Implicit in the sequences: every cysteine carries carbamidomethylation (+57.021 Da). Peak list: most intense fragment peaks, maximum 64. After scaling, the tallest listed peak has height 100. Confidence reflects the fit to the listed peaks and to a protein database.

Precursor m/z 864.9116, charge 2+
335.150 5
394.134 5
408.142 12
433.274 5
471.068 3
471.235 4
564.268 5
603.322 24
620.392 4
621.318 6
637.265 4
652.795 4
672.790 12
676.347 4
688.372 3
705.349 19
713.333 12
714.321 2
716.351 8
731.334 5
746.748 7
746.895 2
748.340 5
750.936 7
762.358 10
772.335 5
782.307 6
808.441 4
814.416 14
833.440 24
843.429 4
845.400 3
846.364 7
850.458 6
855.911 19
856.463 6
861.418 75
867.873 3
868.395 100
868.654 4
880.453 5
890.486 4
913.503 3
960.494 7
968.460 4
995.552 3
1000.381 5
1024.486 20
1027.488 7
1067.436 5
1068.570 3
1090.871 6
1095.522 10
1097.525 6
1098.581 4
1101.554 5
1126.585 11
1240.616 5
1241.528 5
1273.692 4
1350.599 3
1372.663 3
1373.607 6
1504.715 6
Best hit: ILEDYAGVPGENIMAH
Confidence: probable
Mods: none
Calculated mass: 1727.8189 Da
Precursor error: -5.9 ppm
Protein: Methyltransferase domain-containing protein (PDIGIT_LOCUS2293, A0A9W4U586)
Organism: Periconia digitata
Observed mass: 1727.809 Da
Ion assignments:
- 868.395: y8
- 1024.486: y10
- 855.911: prec-H2O²⁺
- 705.349: b6
- 408.142: internal-EDY
- 762.358: b7
- 1095.522: y11
- 1373.607: y13
- 471.235: y4
- 843.429: b8-H2O
- 714.321: y6

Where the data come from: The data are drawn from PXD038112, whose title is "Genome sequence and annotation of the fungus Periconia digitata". Biological source: Periconia digitata. The sample: strain: Y3 (CNCM I-4278); material: mycelium. Enzyme used for proteolysis: trypsin. The spectra were recorded on timsTOF Pro.